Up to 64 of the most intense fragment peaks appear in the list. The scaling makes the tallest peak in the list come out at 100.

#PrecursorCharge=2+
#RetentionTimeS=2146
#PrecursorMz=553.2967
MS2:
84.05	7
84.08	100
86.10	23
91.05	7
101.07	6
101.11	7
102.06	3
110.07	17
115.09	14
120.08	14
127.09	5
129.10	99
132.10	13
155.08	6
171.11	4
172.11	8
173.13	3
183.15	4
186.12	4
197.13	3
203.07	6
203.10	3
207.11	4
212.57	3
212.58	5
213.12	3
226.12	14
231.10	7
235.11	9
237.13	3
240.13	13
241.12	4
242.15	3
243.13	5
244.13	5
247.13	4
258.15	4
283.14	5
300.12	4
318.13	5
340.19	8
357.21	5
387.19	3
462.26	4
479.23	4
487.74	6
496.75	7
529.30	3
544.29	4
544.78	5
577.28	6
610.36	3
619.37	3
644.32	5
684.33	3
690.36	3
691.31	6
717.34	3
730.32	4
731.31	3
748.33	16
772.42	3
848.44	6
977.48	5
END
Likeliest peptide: KESALDKSDL, probability 90%
Modified residues: none; Elemental formula: C46H80N12O19; Precursor mass error: +11.4 ppm; Matched intensity: 42%; Cleavages seen: 8 of 9; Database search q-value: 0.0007; From protein: Zinc finger protein 148 (ZNF148, Q9UQR1); Location: 329-338; Precursor neutral mass: 1104.579 Da
What each peak is:
  84.05 immonium E-18
  84.08 immonium K-17
  86.10 immonium L/I
  101.11 a1
  102.06 immonium E
  132.10 y1
  240.13 b2-18
  241.12 b2-17
  247.13 y2
  258.15 b2
  357.21 internal LDK
  387.19 internal SALD
  462.26 y4
  479.23 b9-17^2
  487.74 b9^2
  529.30 b5
  544.29 precursor-18^2
  544.78 precursor-17^2
  577.28 y5
  644.32 b6
  690.36 y6
  772.42 b7
  848.44 y8
  977.48 y9

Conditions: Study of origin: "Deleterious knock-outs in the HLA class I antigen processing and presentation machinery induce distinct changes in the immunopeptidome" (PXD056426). The origin of the sample is Homo sapiens. Experimental condition: strain: HAP1; material: cultured cells; extract: HLA class I immunopeptides (W6/32 immunoprecipitation). Protease digestion: not performed. The measurements used Q Exactive HF as the mass spectrometer and HCD for fragmentation.